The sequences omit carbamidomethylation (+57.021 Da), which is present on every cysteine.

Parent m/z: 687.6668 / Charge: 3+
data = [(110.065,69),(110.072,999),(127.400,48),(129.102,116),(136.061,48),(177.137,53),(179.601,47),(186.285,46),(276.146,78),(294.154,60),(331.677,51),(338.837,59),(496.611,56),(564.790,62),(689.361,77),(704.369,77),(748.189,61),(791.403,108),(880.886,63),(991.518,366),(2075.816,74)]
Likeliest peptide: GVHSNTEAHHSISSTAAAQR [fairly high]
Elemental formula: C83H133N31O31
Calculated monoisotopic mass: 2059.9784 Da
Precursor error: +0.1 ppm
Share of listed intensity explained: 71%
Backbone bonds with an ion: 5 of 19
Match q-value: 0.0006
Observed mass: 2059.979 Da
Residues the ladder does not order: G1-H3, S4-H9, S11-I12, S14-R20
Fragment ions:
m/z 110.072: H immonium
m/z 991.518: y10
m/z 129.102: a2
m/z 791.403: y8
m/z 276.146: b3-18
m/z 704.369: y7
m/z 564.790: y11^2
m/z 294.154: b3

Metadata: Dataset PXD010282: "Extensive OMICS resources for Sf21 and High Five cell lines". Organisms in this study: Spodoptera frugiperda and Trichoplusia ni. The sample: strain: Sf21; material: cells; extract: tryptic peptides, high pH reversed-phase prefractionated; method: MaxQuant Andromeda peak list, HCD FTMS. Enzyme used for proteolysis: trypsin. Processing: isotope clusters collapsed and converted to charge 1; other peaks left as measured.